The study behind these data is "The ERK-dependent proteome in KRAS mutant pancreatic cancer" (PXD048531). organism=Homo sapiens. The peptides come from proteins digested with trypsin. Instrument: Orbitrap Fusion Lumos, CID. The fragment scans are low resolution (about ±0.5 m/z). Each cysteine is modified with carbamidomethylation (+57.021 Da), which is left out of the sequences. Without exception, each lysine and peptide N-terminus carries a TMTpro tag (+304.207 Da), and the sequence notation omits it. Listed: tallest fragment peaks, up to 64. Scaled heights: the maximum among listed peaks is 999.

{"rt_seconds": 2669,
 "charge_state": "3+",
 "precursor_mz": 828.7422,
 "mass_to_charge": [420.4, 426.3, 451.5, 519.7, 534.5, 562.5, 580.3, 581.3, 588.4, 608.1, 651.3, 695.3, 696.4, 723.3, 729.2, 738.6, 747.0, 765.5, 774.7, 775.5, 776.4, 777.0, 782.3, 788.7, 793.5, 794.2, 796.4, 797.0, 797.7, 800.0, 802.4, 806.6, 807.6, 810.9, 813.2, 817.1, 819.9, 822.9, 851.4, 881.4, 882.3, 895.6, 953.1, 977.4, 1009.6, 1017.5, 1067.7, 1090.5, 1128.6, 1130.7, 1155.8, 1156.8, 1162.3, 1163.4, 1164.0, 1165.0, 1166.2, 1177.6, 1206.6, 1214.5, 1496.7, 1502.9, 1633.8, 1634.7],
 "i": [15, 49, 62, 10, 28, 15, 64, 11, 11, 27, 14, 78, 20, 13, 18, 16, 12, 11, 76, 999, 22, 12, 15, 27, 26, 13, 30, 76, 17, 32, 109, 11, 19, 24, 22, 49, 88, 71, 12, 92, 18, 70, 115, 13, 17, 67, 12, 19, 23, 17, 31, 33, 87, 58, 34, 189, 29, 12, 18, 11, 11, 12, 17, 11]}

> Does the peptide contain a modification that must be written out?
No, none to report.

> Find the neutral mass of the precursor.
With 1.00728 as the proton mass, (m/z − 1.00728) × 3 = 2483.205 Da.

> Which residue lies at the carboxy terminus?
K, that is, lysine.

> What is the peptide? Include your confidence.
RFQDSEFSSSQGEDEK
Assignment confidence: 0.99

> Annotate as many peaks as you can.
953.1 [b14²⁺], 802.4 [b11²⁺], 881.4 [y5], 822.9 [precursor-H2O³⁺], 895.6 [b13²⁺], 1017.5 [b15²⁺], 451.5 [y1], 426.3 [b4²⁺], 534.5 [b6²⁺], 793.5 [b11-H2O²⁺], 882.3 [y5 13C]

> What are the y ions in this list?
y1 and y5.

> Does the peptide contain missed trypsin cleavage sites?
1 missed: after R1.